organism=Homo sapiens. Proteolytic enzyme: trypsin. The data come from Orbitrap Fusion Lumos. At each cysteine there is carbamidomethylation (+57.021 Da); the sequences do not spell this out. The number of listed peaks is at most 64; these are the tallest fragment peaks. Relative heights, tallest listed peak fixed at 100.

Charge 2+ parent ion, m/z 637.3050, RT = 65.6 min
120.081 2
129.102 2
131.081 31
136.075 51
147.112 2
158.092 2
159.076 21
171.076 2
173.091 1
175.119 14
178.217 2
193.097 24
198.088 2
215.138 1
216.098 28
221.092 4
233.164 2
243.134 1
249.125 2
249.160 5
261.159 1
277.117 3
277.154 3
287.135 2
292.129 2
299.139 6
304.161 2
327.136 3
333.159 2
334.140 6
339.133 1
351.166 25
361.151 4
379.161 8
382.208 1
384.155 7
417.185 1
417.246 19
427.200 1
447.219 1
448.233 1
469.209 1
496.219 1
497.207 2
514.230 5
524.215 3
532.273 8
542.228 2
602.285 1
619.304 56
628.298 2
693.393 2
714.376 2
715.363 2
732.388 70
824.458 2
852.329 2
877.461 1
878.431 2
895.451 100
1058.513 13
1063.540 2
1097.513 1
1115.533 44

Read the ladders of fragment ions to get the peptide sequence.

From precursor m/z 637.3050 and charge 2+, the neutral mass comes to 1272.595 Da.

y ladder (C-terminus first), start = water + proton (19.018):
y1 175.119: +156.101 = R
y2 304.161: +129.042 = E
y3 417.246: +113.085 = L/I
y4 532.273: +115.027 = D
y5 619.304: +87.031 = S
y6 732.388: +113.084 = L/I
y7 895.451: +163.063 = Y
y8 1058.513: +163.062 = Y
y9 1115.533: +57.020 = G
Final y -> MH+: 158.07 = tentatively A + S, or G + T, order unknown

b series from the N-terminal end, starting value H+ (1.007):
b2 159.076: +158.069 = tentatively A + S, or G + T, order unknown
b3 216.098: +57.022 = G
b4 379.161: +163.063 = Y
b5 542.228: +163.067 = Y

From these steps alone: [gap 158.069]GYYLSDLER. Mass does not tell L from I, so L stands for either.

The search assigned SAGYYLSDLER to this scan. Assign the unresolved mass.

SA weighs 158.069, for the gap of 158.069.
Peptide mass: 1272.599 Da (calculated).

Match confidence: secure
Annotated peaks: y1 (175.12), y2 (304.16), y3 (417.25), y4 (532.27), y5 (619.30), y6 (732.39), y7 (895.45), y7 2+ (448.23), y8 (1058.51), y9 (1115.53), b2 (159.08), b3 (216.10), b4 (379.16), b5 (542.23), y1-NH3 (158.09), y2-NH3 (287.14), y6-H2O (714.38), y6-NH3 (715.36), y7-NH3 (878.43), b3-H2O (198.09), b4-H2O (361.15), b5-H2O (524.22), a2 (131.08), a4 (351.17), a5 (514.23), parent-H2O 2+ (628.30), int. GY-CO (193.10), int. LE-CO (215.14), int. GY (221.09), int. LE (243.13), int. YL-CO (249.16), int. YL (277.15), int. AGY (292.13), int. YY-CO (299.14), int. YY (327.14), int. GYY (384.16), imm Y (136.08)